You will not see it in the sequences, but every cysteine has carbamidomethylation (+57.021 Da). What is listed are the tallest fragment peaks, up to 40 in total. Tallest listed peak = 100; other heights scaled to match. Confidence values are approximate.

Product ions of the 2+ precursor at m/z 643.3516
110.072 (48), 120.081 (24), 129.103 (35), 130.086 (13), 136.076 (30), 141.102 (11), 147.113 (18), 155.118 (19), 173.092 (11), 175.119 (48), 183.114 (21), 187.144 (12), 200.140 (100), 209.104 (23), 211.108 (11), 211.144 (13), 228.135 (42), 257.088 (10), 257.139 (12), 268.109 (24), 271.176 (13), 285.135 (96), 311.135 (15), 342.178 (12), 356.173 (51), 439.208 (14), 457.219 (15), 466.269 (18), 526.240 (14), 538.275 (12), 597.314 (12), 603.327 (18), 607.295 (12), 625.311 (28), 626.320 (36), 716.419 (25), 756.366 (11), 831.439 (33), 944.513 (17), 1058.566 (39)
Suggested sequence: NINIDIHYGVK (confidence 0.99)
Modifications: none; Theoretical neutral mass: 1284.6826 Da; Precursor mass error: +4.7 ppm; Matched intensity: 42%; Backbone bonds with an ion: 6 of 10; Source protein: Cytoplasmic dynein 1 heavy chain 1 (DYNC1H1, Q14204); Residues whose order the peaks leave open: N1-I2, D5-I6, Y8-V10
Labelled peaks:
147.113  y1
466.269  y4
603.327  y5
831.439  y7
1058.566  y9
228.135  b2
342.178  b3
129.103  y1-H2O
130.086  y1-NH3
211.108  b2-NH3
200.140  a2
457.219  internal HYGV
110.072  imm H
136.076  imm Y

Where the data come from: In terms of species, the sample is from Homo sapiens. The fragments were produced by HCD.